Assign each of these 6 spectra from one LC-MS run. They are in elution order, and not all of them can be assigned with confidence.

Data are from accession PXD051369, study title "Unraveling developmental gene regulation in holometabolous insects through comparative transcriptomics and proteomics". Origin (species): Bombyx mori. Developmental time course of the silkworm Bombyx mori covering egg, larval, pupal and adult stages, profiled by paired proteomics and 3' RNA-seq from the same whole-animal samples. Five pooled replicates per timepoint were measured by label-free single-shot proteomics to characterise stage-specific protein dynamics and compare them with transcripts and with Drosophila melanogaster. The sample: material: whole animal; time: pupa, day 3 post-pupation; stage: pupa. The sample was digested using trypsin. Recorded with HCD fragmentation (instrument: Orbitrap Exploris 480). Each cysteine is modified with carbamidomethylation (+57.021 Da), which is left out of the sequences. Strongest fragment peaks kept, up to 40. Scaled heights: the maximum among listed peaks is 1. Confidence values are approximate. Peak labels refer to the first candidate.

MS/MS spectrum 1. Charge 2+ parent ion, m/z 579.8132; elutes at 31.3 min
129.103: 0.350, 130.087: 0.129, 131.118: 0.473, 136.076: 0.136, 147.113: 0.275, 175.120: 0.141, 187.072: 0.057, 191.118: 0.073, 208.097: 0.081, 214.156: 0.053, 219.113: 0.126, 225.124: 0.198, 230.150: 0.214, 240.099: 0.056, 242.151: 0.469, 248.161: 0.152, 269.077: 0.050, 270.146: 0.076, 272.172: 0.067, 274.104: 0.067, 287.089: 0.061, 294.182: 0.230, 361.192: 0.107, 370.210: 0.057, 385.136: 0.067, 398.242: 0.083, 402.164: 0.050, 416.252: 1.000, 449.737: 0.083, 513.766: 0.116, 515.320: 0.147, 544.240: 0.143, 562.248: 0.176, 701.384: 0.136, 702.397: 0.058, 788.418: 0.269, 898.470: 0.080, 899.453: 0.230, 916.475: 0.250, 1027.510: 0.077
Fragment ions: 147.113 y1 | 248.161 y2 | 416.252 y4 | 515.320 y5 | 701.384 y7 | 788.418 y8 | 916.475 y9 | 242.151 b2 | 370.210 b3 | 129.103 y1-H2O | 130.087 y1-NH3 | 230.150 y2-H2O | 398.242 y4-H2O | 898.470 y9-H2O | 899.453 y9-NH3 | 449.737 y9-H2O++ | 1027.510 y10-NH3 | 513.766 y10-H2O++ | 225.124 b2-NH3 | 214.156 a2 | 187.072 internal GE | 270.146 internal PAT | 274.104 internal SGE | 402.164 internal QSGE
Shortlist:
  LQQSGEVPATK at M+1, probability 99%
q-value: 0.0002
Source protein: Protein lin-7 homolog (101743054, A0A8R1WIW2)
Protein positions: 24-34
Residues whose order the peaks leave open: L1-Q2, G5-E6, P8-A9

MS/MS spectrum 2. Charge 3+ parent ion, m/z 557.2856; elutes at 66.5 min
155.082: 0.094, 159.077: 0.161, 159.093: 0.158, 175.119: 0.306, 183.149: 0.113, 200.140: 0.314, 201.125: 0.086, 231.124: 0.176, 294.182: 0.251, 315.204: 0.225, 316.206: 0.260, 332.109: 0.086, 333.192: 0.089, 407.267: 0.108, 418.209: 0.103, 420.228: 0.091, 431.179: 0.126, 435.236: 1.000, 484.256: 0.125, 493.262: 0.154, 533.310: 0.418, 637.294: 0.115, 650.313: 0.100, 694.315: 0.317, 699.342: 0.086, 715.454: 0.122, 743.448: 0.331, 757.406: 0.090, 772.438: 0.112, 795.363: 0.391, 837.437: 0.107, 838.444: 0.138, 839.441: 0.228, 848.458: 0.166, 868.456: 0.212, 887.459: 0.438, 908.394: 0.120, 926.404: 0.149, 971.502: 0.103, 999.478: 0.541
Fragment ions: 175.119 y1 | 435.236 y3 | 637.294 y5 | 694.315 y6 | 795.363 y7 | 926.404 y8 | 533.310 b5 | 743.448 b7 | 418.209 y3-NH3 | 908.394 y8-H2O | 715.454 a7
Shortlist:
  KLYAGPIMTGSDPYR at M+1, probability 99%
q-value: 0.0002
Source protein: Beta-1,3-glucan-binding protein (Q9NL89)
Protein positions: 345-359
Residues whose order the peaks leave open: K1-G5, P6-I7, S11-D12, P13-Y14

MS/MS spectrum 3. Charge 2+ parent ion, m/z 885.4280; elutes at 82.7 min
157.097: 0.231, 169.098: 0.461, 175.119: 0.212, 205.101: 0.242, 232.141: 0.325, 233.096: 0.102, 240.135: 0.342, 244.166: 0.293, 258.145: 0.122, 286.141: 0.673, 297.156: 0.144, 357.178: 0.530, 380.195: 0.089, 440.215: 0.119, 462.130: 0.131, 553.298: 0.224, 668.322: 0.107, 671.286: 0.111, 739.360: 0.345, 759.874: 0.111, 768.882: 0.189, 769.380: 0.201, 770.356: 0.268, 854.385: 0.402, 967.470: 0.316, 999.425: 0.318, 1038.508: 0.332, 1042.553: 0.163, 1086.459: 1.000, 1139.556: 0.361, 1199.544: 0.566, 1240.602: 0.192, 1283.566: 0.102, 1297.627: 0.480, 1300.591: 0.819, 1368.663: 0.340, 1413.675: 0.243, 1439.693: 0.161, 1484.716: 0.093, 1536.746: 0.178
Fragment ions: 175.119 y1 | 668.322 y5 | 739.360 y6 | 854.385 y7 | 967.470 y8 | 1038.508 y9 | 1139.556 y10 | 1240.602 y11 | 1297.627 y12 | 1368.663 y13 | 1439.693 y14 | 1536.746 y15 | 768.882 y15++ | 233.096 b2 | 759.874 y15-H2O++ | 205.101 a2 | 240.135 internal PAA | 297.156 internal PAAG | 769.380 y15++ 13C
Shortlist:
  TMPAAGTTAIDAYMAQR at M+1, probability 99%
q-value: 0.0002
Residues whose order the peaks leave open: T1-M2, Y13-Q16

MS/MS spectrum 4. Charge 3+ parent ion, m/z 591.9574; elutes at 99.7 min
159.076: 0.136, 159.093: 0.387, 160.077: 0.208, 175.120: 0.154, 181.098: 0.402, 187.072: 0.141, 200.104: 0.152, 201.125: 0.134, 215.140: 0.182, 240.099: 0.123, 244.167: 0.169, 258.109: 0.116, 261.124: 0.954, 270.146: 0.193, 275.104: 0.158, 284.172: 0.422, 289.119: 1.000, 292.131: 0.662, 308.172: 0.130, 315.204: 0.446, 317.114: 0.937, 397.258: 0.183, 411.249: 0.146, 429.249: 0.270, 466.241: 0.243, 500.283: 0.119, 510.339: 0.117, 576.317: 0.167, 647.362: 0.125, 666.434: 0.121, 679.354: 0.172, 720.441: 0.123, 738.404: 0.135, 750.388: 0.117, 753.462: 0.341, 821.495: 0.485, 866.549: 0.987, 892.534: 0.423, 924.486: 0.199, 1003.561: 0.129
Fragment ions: 175.120 y1 | 466.241 y4 | 679.354 y6 | 750.388 y7 | 200.104 b2
Shortlist:
  AQAFDALSSMANVAGYR at M+2, probability 80%

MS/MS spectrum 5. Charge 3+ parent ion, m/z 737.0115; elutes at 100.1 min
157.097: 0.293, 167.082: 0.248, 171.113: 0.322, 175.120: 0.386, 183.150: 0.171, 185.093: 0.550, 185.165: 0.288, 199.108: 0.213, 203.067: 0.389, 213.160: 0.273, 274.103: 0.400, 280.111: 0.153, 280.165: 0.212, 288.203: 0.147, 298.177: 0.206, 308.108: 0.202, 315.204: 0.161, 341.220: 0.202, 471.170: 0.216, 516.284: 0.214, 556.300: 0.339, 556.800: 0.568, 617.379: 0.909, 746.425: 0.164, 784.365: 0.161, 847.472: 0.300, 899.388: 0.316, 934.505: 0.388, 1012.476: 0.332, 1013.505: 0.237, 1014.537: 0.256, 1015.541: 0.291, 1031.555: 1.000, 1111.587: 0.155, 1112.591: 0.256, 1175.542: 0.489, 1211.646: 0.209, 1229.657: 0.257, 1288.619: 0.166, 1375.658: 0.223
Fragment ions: 175.120 y1 | 617.379 y5 | 746.425 y6 | 847.472 y7 | 934.505 y8 | 1031.555 y9 | 516.284 y9++ | 1229.657 y11 | 203.067 b2 | 274.103 b3 | 1014.537 y9-NH3 | 1211.646 y11-H2O | 471.170 internal CFY | 1015.541 y9-NH3 13C
Shortlist:
  SDAACFYYPTPSTEPVVFR at M+2, probability 99%
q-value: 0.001
Residues whose order the peaks leave open: S1-D2, A4-Y8, P9-T10, P15-F18

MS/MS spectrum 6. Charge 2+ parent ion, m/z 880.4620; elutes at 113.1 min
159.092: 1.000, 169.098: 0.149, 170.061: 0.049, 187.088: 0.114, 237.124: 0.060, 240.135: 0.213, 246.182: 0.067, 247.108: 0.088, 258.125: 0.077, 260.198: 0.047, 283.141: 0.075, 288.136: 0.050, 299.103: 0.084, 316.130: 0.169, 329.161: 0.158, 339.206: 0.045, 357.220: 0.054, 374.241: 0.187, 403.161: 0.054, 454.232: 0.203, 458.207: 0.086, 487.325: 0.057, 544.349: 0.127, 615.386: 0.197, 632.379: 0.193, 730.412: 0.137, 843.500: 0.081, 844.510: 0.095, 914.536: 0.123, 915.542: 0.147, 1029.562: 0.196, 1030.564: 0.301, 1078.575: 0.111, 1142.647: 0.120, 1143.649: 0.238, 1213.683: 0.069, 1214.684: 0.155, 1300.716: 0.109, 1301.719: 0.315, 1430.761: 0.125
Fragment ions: 260.198 y2 | 374.241 y3 | 487.325 y4 | 544.349 y5 | 615.386 y6 | 730.412 y7 | 843.500 y8 | 914.536 y9 | 1029.562 y10 | 1142.647 y11 | 1213.683 y12 | 1300.716 y13 | 329.161 b3 | 458.207 b4 | 258.125 internal AW | 288.136 internal WE-CO | 316.130 internal WE | 403.161 internal WES | 159.092 W immonium | 844.510 y8 13C | 915.542 y9 13C | 1030.564 y10 13C | 1143.649 y11 13C | 1214.684 y12 13C | 1301.719 y13 13C
Shortlist:
  AAWESALDALDAGINLK at M+2, probability 99%
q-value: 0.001
Source protein: Myrosinase 1-like (A0A8R2C5V9)
Protein positions: 420-436
Residues whose order the peaks leave open: A1-W3, L16-K17